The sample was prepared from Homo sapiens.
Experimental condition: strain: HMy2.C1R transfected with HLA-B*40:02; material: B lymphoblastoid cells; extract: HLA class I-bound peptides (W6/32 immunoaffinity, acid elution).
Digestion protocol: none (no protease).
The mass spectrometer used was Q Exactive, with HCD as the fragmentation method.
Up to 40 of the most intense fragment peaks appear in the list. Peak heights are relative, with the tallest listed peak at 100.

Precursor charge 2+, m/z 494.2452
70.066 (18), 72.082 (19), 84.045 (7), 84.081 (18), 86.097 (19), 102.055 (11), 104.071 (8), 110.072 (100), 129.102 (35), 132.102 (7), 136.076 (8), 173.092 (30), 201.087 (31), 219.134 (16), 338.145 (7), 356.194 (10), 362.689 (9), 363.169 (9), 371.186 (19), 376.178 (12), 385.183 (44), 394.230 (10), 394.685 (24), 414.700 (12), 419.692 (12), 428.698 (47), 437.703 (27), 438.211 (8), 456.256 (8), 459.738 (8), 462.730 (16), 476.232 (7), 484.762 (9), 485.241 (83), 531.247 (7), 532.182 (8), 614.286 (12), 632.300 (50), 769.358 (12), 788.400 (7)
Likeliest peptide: RESSATHSL
P(correct): 98%
Theoretical neutral mass: 986.4781 Da | Precursor mass error: -2.3 ppm | Share of listed intensity explained: 60% | Taxon: Homo sapiens | Neutral mass: 986.476 Da | Order not shown by the fragments: R1-A5
Peak assignments: [(110.072, "immonium H"), (485.241, "prec-H2O++"), (632.300, "b6"), (428.698, "b8++"), (385.183, "b7++"), (173.092, "internal-AT"), (86.097, "immonium L/I"), (219.134, "y2"), (376.178, "b7-H2O++"), (614.286, "b6-H2O"), (419.692, "b8-H2O++"), (769.358, "b7"), (102.055, "immonium E"), (356.194, "y3"), (531.247, "b5"), (132.102, "y1"), (84.045, "immonium E-H2O")]